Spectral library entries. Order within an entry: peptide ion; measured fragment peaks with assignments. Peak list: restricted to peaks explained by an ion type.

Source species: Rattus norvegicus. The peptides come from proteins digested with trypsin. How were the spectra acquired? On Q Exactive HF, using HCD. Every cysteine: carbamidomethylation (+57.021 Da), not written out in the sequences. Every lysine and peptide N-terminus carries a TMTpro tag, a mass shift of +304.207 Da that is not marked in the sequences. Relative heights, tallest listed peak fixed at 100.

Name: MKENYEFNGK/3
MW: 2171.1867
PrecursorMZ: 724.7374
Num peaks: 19
120.081 20 Imm-F
136.076 12 Imm-Y
305.215 100 intact tag
408.260 26 a1
436.255 55 b1
451.320 78 y1
499.304 15 b3 2+
508.342 79 y2
556.326 37 b4 2+
605.359 15 y3-NH3
622.385 49 y3
637.858 16 b5 2+
702.378 28 b6 2+
769.454 41 y4
898.495 18 y5
1061.561 13 y6
1111.644 13 b4
1274.701 9 b5
1403.745 9 b6
Probability correct: 99%